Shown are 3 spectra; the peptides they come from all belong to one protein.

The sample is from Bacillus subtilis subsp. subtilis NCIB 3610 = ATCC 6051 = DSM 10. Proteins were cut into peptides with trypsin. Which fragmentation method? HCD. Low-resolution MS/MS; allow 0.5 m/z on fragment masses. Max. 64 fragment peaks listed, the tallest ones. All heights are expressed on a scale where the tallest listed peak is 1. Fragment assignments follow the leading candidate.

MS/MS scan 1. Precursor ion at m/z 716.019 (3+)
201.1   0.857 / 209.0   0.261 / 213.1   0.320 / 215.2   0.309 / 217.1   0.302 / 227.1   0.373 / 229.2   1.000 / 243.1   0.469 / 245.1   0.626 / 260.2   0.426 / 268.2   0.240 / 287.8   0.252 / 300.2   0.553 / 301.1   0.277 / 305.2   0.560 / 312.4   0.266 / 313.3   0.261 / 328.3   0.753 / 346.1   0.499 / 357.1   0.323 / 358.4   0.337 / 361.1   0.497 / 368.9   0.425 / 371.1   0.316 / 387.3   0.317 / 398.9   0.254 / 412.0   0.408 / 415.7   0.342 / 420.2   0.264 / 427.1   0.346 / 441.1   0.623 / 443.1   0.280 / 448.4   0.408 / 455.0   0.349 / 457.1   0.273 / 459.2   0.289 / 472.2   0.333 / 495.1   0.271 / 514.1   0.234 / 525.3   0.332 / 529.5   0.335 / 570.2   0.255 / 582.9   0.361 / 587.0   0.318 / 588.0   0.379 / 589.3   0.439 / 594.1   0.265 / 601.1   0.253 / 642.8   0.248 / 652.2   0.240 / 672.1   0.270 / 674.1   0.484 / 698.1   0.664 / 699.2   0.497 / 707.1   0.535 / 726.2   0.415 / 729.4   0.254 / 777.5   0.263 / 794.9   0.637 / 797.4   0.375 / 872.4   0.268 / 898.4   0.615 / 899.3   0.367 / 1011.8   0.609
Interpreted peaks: 305.2: y3 +GTK; 589.3: y6 +NGI; 726.2: y7 +H; 797.4: y8 +A; 898.4: y9 +T; 588.0: y11 2+ +YL; 674.1: y13 2+ +GD; 794.9: y15 2+ +NQ; 229.2: b2 +ID; 459.2: b4 +ET; 672.1: b6 +VN; 457.1: y5-H2O; 201.1: a2; 899.3: y9 iso1
Proposed peptides:
#1 IDETVNQGDYLTAHNGIGTK, very strong

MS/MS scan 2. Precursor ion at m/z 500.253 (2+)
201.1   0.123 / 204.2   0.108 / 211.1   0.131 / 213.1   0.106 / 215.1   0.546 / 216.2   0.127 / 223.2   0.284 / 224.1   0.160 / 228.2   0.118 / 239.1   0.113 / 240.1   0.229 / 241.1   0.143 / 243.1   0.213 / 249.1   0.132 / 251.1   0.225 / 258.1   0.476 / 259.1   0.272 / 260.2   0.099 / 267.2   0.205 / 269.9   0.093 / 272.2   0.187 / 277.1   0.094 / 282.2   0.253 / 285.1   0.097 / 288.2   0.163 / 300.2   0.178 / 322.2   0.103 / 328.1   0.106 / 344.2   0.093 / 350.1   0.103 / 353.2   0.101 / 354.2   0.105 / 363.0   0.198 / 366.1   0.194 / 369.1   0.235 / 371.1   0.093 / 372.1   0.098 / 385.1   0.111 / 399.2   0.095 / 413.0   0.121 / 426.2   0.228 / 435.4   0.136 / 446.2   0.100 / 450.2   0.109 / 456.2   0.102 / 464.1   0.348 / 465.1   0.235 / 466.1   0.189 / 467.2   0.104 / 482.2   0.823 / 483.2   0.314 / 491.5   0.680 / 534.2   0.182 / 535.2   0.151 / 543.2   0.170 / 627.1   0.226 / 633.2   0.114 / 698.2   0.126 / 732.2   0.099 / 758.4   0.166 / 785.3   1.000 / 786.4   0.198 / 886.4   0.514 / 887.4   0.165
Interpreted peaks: 363.0: y3 +SEK; 464.1: y4 +T; 627.1: y5 +Y; 698.2: y6 +A; 785.3: y7 +S; 886.4: y8 +T; 215.1: b2 +IT; 491.5: parent-H2O 2+; 786.4: y7 iso1; 887.4: y8 iso1
Proposed peptides:
#1 ITSAYTSEK, very strong

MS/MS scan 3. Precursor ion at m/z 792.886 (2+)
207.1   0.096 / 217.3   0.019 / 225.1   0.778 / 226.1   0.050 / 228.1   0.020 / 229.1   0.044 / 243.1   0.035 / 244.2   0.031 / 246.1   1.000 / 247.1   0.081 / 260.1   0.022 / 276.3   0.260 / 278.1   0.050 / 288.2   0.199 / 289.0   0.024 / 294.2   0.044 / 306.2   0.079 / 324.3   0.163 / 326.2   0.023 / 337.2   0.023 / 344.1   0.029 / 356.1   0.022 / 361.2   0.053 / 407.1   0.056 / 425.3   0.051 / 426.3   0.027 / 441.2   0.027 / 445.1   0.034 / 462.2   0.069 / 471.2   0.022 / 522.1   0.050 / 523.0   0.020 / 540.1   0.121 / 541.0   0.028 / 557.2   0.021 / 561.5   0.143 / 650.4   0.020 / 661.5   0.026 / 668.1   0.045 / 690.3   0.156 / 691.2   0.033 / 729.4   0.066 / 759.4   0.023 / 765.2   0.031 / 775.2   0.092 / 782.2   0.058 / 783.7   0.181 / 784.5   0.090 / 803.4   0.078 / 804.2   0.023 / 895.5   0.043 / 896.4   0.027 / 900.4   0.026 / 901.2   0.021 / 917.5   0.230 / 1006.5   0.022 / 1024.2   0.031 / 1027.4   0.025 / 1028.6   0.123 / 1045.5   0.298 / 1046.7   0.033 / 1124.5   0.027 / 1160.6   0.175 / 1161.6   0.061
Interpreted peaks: 246.1: y2 +AR; 361.2: y3 +D; 462.2: y4 +T; 561.5: y5 +V; 690.3: y6 +E; 803.4: y7 +I; 917.5: y8 +N; 1045.5: y9 +Q; 1160.6: y10 +D; 225.1: b2 +HS; 324.3: b3 +V; 425.3: b4 +T; 540.1: b5 +D; 895.5: b8 +QNI; 228.1: y2-H2O; 229.1: y2-NH3; 344.1: y3-NH3; 900.4: y8-NH3; 1028.6: y9-NH3; 207.1: b2-H2O; 306.2: b3-H2O; 407.1: b4-H2O; 522.1: b5-H2O; 650.4: b6-H2O; 765.2: b7-NH3; 1006.5: b9-H2O; 783.7: parent-H2O 2+; 523.0: b5-H2O iso1; 541.0: b5 iso1; 691.2: y6 iso1; 804.2: y7 iso1; 896.4: b8 iso1; 1046.7: y9 iso1; 1161.6: y10 iso1
Proposed peptides:
#1 HSVTDQNIEVTDAR, very strong

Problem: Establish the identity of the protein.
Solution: Putative phage-related protein YobO (yobO, O34433).

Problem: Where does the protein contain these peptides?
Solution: HSVTDQNIEVTDAR (39-52), IDETVNQGDYLTAHNGIGTK (758-777), ITSAYTSEK (788-796).

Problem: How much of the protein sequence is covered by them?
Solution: 43/806 residues (5%).